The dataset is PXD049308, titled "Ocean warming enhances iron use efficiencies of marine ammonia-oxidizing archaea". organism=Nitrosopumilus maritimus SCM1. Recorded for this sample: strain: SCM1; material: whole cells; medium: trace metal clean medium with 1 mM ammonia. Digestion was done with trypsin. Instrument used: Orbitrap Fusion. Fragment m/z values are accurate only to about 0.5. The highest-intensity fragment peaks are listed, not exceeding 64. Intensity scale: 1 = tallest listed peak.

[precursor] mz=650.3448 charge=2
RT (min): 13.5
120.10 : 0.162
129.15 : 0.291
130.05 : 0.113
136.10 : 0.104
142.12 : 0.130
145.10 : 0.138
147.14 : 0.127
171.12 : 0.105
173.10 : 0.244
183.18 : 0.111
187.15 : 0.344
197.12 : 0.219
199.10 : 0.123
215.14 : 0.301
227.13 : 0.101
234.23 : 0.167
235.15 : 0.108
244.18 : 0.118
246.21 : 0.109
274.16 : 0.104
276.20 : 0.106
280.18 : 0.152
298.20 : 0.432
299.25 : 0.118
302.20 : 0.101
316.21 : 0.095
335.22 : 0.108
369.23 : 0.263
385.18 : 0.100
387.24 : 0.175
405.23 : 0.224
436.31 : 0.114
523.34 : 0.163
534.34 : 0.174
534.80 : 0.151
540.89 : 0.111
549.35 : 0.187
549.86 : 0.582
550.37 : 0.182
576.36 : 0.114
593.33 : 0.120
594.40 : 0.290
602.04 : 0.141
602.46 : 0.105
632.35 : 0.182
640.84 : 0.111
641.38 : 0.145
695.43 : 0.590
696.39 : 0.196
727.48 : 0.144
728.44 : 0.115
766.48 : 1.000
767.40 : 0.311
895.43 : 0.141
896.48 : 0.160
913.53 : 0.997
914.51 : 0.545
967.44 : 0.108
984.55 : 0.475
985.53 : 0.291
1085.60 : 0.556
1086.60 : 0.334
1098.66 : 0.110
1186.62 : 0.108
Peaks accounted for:
m/z 120.10: F immonium
m/z 129.15: y1-H2O
m/z 147.14: y1
m/z 187.15: a2
m/z 197.12: b2-H2O
m/z 215.14: b2
m/z 234.23: y2
m/z 316.21: b3
m/z 335.22: y3
m/z 369.23: b4-H2O
m/z 387.24: b4
m/z 436.31: y4
m/z 523.34: y5
m/z 534.34: b5
m/z 576.36: y6-H2O
m/z 594.40: y6
m/z 641.38: prec-H2O²⁺
m/z 695.43: y7
m/z 696.39: y7 isotope
m/z 766.48: y8
m/z 767.40: y8 isotope
m/z 896.48: y9-NH3
m/z 913.53: y9
m/z 914.51: y9 isotope
m/z 984.55: y10
m/z 985.53: y10 isotope
m/z 1085.60: y11
m/z 1086.60: y11 isotope
m/z 1186.62: y12
Peptide: LTTAFATASTTSK [99%]
Monoisotopic mass: 1298.6718 Da | Precursor mass error: +2.5 ppm | Bonds covered: 12 of 12 | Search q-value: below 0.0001 | Protein: Regulatory protein ArsR (Nmar_1628, A9A646) | Position in protein: 367-379 | Protein's organism: Nitrosopumilus maritimus | Measured neutral mass: 1298.675 Da | Order not fixed by the main ion series: none